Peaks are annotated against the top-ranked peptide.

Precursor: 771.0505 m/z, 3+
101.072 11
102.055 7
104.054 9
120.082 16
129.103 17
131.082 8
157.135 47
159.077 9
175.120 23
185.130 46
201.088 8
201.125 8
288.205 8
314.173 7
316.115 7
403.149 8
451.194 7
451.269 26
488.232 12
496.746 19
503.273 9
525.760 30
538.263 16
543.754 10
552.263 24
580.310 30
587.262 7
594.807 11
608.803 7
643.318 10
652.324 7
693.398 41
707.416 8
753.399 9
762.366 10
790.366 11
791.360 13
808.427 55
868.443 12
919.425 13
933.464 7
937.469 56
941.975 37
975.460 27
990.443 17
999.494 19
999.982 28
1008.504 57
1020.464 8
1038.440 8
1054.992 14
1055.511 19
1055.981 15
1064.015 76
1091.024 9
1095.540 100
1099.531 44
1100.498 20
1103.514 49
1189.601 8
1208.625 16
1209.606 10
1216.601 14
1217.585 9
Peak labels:
mz,ion
101.072,immonium Q
102.055,immonium E
120.082,immonium F
131.082,SA-CO internal
157.135,a2+
159.077,SA internal
175.120,y1+
185.130,b2+
201.088,AE internal
201.125,LS internal
288.205,y2+
314.173,b3+
316.115,AED internal
403.149,SAED internal
451.269,y3+
488.232,b8++
543.754,b9-NH3++
552.263,b9++
580.310,y4+
608.803,b10++
643.318,b11-H2O++
652.324,b11++
693.398,y5+
808.427,y6+
868.443,y14++
933.464,y15-NH3++
937.469,y7+
941.975,y15++
975.460,b8+
999.494,y16++
1008.504,y8+
1064.015,y17++
1091.024,y18-NH3++
1095.540,y9+
1099.531,y18++
1103.514,b9+
1208.625,y10+
1216.601,b10+
Possible peptides:
- LAEDFRQDQLSAEDIEYLR: 99%
PTMs: none
Monoisotopic mass: 2310.1128 Da
Mass error: +7.3 ppm
Backbone bonds with an ion: 16 of 18
Measured neutral mass: 2310.130 Da
Order taken from the database: R6-D8

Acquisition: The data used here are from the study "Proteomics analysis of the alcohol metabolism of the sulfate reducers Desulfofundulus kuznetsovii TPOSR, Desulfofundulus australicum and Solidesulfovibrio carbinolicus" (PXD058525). Conditions of this sample: material: cells; genotype: wild type; treatment: electron donor: ethanol; dose: 20 mM; medium: sulfate basal medium with cobalt and vitamin B12; time: mid-exponential phase. Proteins were subjected to digestion with trypsin. Tandem mass spectra were obtained on Orbitrap Exploris 480 by means of HCD fragmentation.